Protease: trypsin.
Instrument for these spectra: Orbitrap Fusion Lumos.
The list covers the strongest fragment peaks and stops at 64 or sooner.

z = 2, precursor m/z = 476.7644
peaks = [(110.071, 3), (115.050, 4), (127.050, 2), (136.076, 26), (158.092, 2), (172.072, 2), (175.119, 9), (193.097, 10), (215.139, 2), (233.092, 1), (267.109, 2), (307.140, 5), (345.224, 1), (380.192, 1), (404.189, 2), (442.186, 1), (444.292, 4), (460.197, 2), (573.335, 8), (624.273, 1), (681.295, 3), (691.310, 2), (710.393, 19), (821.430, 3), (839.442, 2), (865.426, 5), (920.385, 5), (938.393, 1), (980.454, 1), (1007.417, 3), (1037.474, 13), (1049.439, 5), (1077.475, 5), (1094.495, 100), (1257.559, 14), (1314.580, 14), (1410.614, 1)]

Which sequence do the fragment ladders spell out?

The precursor m/z of 476.7644 at charge 2+ translates to a neutral mass of 951.514 Da.

Stepping through the y ions from the C-terminus, beginning from water plus a proton (19.018):
y1 175.119: +156.101 = R
y3 345.224: +170.105 = maybe A + V, or G + L/I; order not shown
y4 444.292: +99.068 = V
y5 573.335: +129.043 = E
y6 710.393: +137.058 = H
y7 839.442: +129.049 = E
End of the y ladder to MH+: 113.08 = L/I

The steps fix LEHEV<170.105>R, where a mass stands for residues that they leave open. Read L as L or I.

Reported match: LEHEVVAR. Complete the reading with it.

170.105: VA, 170.106 by calculation
Total: 951.514 Da calculated, 951.514 Da from the precursor.

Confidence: firm
Peaks accounted for:
| m/z | ion |
|---|---|
| 175.119 | y1 |
| 345.224 | y3 |
| 444.292 | y4 |
| 573.335 | y5 |
| 710.393 | y6 |
| 839.442 | y7 |
| 380.192 | b3 |
| 158.092 | y1-NH3 |
| 821.430 | y7-H2O |
| 215.139 | a2 |
| 110.071 | imm(H) |